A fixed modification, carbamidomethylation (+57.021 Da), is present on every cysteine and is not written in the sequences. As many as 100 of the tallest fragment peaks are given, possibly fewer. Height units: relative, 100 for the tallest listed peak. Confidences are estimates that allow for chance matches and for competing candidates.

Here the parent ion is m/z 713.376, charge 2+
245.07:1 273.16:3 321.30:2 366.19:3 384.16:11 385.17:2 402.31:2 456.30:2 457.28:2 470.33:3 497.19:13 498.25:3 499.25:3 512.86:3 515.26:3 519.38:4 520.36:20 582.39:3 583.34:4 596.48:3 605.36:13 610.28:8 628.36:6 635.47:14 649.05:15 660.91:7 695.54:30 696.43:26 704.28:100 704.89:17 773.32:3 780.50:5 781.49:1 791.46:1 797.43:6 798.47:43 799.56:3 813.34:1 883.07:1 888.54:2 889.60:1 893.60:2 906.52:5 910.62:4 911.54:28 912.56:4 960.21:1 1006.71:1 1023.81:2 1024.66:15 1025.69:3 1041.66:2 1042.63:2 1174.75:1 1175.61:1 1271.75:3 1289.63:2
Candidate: ESGQLIYDAQR(+10)K(+8)
Reliability: high, 99%
Formula: C48[13C]12H98N12[15N]6O21 | Theoretical neutral mass: 1424.7379 Da | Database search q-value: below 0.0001 | Source protein: Ribonuclease J 1 (rnj1, Q99V09)
Matched peaks:
321.30 → y2
520.36 → y4
635.47 → y5
798.47 → y6
911.54 → y7
456.30 → y7^2
1024.66 → y8
512.86 → y8^2
605.36 → y10^2
649.05 → y11^2
402.31 → b4
515.26 → b5
628.36 → b6
791.46 → b7
906.52 → b8
1271.75 → b11
780.50 → y6-H2O
893.60 → y7-H2O
384.16 → b4-H2O
497.19 → b5-H2O
610.28 → b6-H2O
773.32 → b7-H2O
704.28 → precursor-H2O^2
799.56 → y6 iso1
912.56 → y7 iso1
1025.69 → y8 iso1

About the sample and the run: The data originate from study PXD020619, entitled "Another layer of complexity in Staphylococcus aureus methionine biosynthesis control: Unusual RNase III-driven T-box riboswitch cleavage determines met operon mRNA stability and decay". The sample under study is from Staphylococcus aureus subsp. aureus str. Newman. The study examines how a T-box riboswitch and RNase III/RNase J-mediated RNA decay control the methionine biosynthesis operon metICFE-mdh in Staphylococcus aureus. For proteomics, bacteria grown in chemically defined medium without methionine were given methionine and sampled over time, both for label-free protein quantification and for protein half-life determination by a SILAC-style heavy/light arginine and lysine medium switch. Experimental condition: strain: Newman; material: cells; medium: chemically defined medium without methionine; treatment: methionine addition after methionine deprivation; dose: 10 mM methionine. The digesting enzyme was trypsin. Fragment m/z values are accurate only to about 0.5.